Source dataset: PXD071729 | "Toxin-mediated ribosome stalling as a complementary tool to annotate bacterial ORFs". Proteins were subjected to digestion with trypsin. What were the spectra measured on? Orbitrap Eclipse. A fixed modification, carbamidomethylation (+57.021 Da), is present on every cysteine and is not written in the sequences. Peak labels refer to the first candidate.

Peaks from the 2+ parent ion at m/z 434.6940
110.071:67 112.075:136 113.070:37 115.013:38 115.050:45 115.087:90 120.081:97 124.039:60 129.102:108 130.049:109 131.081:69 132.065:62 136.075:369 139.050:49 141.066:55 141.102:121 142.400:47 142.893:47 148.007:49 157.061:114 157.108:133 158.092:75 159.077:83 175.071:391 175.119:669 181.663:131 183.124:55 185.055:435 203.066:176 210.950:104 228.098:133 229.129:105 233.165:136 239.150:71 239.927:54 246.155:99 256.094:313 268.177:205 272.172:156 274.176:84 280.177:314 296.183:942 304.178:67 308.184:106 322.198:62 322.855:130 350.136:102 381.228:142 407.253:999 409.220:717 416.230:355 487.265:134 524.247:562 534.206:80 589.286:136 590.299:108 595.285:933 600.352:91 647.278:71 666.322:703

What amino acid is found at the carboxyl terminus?
It is arginine (R).

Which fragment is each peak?
175.119 (y1 +R); 246.155 (y2 +A); 409.220 (y3 +Y); 524.247 (y4 +D); 595.285 (y5 +A); 666.322 (y6 +A); 203.066 (b2 +DS); 157.108 (y1-H2O); 158.092 (y1-NH3); 229.129 (y2-NH3); 185.055 (b2-H2O); 256.094 (b3-H2O); 175.071 (a2); 131.081 (internal SA-CO); 141.066 (internal SA-H2O); 159.077 (internal SA); 350.136 (internal ADY); 136.075 (imm(Y))

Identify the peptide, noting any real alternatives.
DSAADYAR
Estimated confidence: 99%